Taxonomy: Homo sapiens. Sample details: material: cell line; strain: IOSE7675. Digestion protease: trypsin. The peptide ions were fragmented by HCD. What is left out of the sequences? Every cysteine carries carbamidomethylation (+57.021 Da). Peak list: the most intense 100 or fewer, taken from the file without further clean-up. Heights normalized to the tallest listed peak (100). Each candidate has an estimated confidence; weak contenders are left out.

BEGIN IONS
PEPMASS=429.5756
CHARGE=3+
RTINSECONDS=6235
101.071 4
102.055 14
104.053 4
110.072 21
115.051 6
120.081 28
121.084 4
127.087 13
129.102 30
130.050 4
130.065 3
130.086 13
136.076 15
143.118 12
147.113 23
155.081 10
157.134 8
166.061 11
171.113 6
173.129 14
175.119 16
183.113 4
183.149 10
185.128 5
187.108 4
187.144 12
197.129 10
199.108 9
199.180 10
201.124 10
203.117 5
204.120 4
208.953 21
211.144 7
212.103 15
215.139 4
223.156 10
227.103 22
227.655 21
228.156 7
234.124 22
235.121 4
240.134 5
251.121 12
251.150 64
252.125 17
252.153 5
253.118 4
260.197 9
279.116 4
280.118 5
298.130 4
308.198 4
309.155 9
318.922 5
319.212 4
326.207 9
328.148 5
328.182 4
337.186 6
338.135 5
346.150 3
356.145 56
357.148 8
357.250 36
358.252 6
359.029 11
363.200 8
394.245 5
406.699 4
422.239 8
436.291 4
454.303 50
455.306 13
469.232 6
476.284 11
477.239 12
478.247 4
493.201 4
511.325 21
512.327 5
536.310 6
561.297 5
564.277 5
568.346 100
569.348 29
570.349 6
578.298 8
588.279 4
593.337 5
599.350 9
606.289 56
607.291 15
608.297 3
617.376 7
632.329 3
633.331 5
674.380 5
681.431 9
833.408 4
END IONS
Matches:
- LHPEELGGPPLK | 99%
Elemental formula: C59H95N15O17
Mass error: +1.5 ppm
Backbone bonds with an ion: 8 of 11
Organism: Homo sapiens
Neutral mass: 1285.705 Da
Order not shown by the fragments: L1-H2, P3-E5
Explained peaks: y6 at 568.346; b2 at 251.150; int. PEE at 356.145; b5 at 606.289; y4 at 454.303; y3 at 357.250; y1-H2O at 129.102; y6 13C at 569.348; y1 at 147.113; int. PE at 227.103; y5 at 511.325; y4++ at 227.655; imm H at 110.072; b5 13C at 607.291; int. GGP at 212.103; imm E at 102.055; int. GP-CO at 127.087; y1-NH3 at 130.086; y4 13C at 455.306; int. LG-CO at 143.118; int. PL-CO at 183.149; a2 at 223.156; int. GP at 155.081; int. PE-CO at 199.108; y2 at 260.197; int. GGPP at 309.155; y7 at 681.431; int. PEE 13C at 357.148; int. PL at 211.144; y4++ 13C at 228.156; int. GG at 115.051; y3 13C at 358.252; int. PEEL at 469.232; y6 13C2 at 570.349; int. LG at 171.113; b2 13C at 252.153; int. PEE-H2O at 338.135; y5 13C at 512.327; int. PPL at 308.198; y4-H2O at 436.291; b5-H2O at 588.279; b8 at 833.408; int. HP at 235.121; int. HPEE at 493.201; b5 13C2 at 608.297